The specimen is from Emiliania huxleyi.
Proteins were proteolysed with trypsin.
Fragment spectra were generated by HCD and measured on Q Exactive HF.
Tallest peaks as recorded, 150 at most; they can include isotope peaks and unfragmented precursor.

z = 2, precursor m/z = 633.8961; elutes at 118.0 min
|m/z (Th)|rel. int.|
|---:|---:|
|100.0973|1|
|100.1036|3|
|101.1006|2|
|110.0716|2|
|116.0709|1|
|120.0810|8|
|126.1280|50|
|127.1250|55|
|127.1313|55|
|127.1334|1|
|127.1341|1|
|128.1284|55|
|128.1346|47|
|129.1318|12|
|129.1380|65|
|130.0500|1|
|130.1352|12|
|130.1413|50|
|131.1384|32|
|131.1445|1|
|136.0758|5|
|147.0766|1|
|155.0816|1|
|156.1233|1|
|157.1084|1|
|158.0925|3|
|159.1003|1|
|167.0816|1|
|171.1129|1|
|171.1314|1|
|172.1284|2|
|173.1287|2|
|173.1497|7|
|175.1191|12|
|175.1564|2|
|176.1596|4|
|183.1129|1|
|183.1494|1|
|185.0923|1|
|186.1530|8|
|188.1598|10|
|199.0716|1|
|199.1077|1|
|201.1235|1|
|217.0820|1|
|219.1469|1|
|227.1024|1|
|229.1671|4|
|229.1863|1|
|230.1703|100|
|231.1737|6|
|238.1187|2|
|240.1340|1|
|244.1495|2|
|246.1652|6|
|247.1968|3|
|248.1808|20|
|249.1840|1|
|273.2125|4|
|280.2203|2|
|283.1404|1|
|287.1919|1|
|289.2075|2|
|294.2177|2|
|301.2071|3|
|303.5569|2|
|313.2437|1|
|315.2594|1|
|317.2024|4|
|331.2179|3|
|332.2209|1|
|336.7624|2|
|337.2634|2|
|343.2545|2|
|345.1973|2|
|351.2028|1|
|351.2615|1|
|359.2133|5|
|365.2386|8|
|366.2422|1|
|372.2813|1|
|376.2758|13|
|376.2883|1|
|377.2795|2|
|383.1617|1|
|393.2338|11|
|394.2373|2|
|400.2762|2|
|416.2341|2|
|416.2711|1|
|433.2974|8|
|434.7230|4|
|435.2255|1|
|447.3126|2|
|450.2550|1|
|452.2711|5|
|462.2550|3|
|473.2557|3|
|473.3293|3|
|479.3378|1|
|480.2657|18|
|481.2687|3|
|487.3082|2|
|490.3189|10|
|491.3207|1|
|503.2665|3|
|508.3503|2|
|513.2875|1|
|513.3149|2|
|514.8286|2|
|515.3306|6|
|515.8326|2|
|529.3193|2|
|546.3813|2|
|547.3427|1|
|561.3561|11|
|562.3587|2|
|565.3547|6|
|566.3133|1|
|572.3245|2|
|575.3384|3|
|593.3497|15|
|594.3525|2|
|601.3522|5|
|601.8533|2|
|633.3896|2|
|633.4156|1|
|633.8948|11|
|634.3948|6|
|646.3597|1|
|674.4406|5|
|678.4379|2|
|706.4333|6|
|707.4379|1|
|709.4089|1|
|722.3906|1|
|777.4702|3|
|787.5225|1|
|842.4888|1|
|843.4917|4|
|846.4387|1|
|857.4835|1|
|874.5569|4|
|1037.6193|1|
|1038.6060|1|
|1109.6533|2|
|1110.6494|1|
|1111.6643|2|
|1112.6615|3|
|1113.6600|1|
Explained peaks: 376.2758: y1, 433.2974: y2, 490.3189: y3, 561.3561: y4, 674.4406: y5, 787.5225: y6, 874.5569: y7, 393.2338: b1, 480.2657: b2, 593.3497: b3, 706.4333: b4, 777.4702: b5, 416.2711: y2-NH3, 462.2550: b2-H2O, 575.3384: b3-H2O, 365.2386: a1, 452.2711: a2, 565.3547: a3, 678.4379: a4, 633.8948: p++, 136.0758: immonium Y, 230.1703: tag ion, 126.1280: tag reporter, 127.1250: tag reporter, 127.1313: tag reporter, 127.1334: tag reporter, 127.1341: tag reporter, 128.1284: tag reporter, 128.1346: tag reporter, 129.1318: tag reporter, 129.1380: tag reporter, 130.1352: tag reporter, 130.1413: tag reporter, 131.1384: tag reporter, 131.1445: tag reporter, 231.1737: tag ion M+1, 366.2422: a1 M+1, 377.2795: y1 M+1, 394.2373: b1 M+1, 481.2687: b2 M+1, 491.3207: y3 M+1, 562.3587: y4 M+1, 594.3525: b3 M+1, 634.3948: p++ M+1, 707.4379: b4 M+1
Proposed peptide: [TMT6plex]-YSLLAGGK[TMT6plex] (confidence 0.99)
Theoretical neutral mass: 1265.7749 Da; Intensity explained: 75%; Backbone bonds with an ion: 7 of 7; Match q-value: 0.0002; Precursor neutral mass: 1265.778 Da